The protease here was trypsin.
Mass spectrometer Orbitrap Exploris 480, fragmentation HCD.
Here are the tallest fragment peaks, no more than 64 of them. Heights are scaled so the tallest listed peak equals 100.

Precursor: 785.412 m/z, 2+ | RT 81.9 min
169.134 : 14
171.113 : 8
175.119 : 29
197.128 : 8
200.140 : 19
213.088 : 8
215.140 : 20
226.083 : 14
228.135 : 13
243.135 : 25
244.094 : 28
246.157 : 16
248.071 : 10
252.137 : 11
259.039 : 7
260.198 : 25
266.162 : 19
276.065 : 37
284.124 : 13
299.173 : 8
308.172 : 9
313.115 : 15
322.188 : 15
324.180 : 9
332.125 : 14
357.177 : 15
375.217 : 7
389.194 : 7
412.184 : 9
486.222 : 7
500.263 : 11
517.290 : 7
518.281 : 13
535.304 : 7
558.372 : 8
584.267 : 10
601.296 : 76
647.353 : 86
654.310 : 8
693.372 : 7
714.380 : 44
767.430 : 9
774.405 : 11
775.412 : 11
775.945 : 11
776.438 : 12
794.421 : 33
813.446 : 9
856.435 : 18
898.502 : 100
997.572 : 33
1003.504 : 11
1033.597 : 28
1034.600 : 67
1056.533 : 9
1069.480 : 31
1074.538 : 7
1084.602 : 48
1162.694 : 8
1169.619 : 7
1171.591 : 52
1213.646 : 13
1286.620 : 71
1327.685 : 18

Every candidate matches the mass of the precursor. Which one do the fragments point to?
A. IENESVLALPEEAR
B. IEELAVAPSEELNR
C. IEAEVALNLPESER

IENESVLALPEEAR, labeled A.

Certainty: 99%
Identified fragments: y1 = 175.119, a2 = 215.140, b2 = 243.135, y2 = 246.157, b3 = 357.177, b4 = 486.222, y5-NH3 = 584.267, y5 = 601.296, b6-H2O = 654.310, y6 = 714.380, y8 = 898.502, y9 = 997.572, y10 = 1084.602, y11 = 1213.646, y12 = 1327.685